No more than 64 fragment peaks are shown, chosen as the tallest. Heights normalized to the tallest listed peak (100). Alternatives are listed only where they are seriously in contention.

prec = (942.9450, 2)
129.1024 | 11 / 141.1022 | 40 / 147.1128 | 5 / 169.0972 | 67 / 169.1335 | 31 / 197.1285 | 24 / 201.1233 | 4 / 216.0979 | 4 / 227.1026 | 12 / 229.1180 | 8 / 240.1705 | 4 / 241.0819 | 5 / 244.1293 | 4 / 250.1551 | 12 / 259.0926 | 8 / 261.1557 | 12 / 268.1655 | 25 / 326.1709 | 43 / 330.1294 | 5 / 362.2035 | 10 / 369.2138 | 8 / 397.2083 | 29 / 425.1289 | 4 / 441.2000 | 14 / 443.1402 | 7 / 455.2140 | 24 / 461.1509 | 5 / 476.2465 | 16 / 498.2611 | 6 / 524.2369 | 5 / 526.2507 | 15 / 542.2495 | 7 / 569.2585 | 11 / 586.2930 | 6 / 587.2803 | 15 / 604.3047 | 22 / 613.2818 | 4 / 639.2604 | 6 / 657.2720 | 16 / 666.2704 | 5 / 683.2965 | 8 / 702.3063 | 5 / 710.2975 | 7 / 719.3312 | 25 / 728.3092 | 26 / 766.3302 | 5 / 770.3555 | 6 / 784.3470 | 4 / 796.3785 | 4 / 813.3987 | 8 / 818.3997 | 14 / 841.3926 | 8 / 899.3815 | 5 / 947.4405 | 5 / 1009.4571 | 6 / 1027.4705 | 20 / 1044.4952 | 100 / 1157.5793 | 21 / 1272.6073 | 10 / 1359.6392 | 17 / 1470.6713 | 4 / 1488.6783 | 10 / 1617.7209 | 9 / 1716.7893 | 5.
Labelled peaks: y9 = 1044.4952; b2 = 169.0972; internal-PVE = 326.1709; a2 = 141.1022; internal-PV-CO = 169.1335; b4 = 397.2083; b7 = 728.3092; y6 = 719.3312; b3 = 268.1655; internal-PV = 197.1285; internal-PVEE = 455.2140; y5 = 604.3047; y10 = 1157.5793; y9-NH3 = 1027.4705; y12 = 1359.6392; internal-PVEESD = 657.2720; y4 = 476.2465; y5-NH3 = 587.2803; b5 = 526.2507; y7 = 818.3997; internal-PEVD = 441.2000; b3-H2O = 250.1551; internal-PE = 227.1026; y2 = 261.1557; internal-PEVDQ = 569.2585; y1-H2O = 129.1024; y11 = 1272.6073; y3 = 362.2035; y13 = 1488.6783; y14 = 1617.7209; internal-PEVDQN = 683.2965; a4 = 369.2138; b8 = 841.3926; internal-VE = 229.1180; a8 = 813.3987; internal-EE = 259.0926; internal-PVEES = 542.2495; b7-H2O = 710.2975; y5-H2O = 586.2930; y1 = 147.1128; y8 = 947.4405; y6-NH3 = 702.3063; y15 = 1716.7893; internal-EESD = 461.1509; internal-EE-H2O = 241.0819; internal-NT = 216.0979; a3 = 240.1705; internal-VE-CO = 201.1233; y13-H2O = 1470.6713; y2-NH3 = 244.1293; b6 = 613.2818
Interpretation: APVEESDLPEVDQNTNK 99%
Modifications: none; Theoretical neutral mass: 1883.8749 Da; Precursor mass error: +0.3 ppm; Bond coverage: 15 of 16; Neutral mass: 1883.875 Da; Order taken from the database: A1-P2

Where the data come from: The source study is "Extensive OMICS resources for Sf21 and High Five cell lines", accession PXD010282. Species listed for the study: Spodoptera frugiperda and Trichoplusia ni. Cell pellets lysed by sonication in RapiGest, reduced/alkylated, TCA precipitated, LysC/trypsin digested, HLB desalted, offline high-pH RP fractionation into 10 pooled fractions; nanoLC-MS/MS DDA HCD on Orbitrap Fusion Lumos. The sample was digested using trypsin. Where isotope peaks gave a fragment's charge, it was converted to its singly charged m/z.